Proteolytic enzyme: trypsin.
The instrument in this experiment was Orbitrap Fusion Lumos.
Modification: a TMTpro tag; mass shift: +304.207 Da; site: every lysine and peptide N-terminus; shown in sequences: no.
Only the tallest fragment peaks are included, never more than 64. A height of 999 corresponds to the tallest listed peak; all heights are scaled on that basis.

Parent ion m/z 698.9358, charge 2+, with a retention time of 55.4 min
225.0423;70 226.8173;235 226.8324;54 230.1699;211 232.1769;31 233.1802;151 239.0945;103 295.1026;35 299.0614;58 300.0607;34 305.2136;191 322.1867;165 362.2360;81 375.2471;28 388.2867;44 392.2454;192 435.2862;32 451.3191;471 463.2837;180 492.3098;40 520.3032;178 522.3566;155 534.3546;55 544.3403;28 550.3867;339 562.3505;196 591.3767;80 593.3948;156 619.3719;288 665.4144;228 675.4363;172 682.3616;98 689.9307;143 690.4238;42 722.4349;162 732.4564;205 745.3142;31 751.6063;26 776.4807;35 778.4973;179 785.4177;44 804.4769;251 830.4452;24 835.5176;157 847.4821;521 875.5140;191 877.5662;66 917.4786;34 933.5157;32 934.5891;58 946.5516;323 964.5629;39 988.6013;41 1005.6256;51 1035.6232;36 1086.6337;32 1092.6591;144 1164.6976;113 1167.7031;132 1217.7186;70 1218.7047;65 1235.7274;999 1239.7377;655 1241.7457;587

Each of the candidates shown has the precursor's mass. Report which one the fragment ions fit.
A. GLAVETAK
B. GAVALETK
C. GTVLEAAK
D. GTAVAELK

C - GTVLEAAK.

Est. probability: 0.99
Identified fragments: 305.2136 (intact tag); 362.2360 (b1); 435.2862 (a2); 451.3191 (y1); 463.2837 (b2); 522.3566 (y2); 534.3546 (a3); 544.3403 (b3-H2O); 562.3505 (b3); 593.3948 (y3); 675.4363 (b4); 689.9307 (precursor-H2O(2+)); 690.4238 (precursor-NH3(2+)); 722.4349 (y4); 776.4807 (a5); 804.4769 (b5); 835.5176 (y5); 875.5140 (b6); 934.5891 (y6); 946.5516 (b7)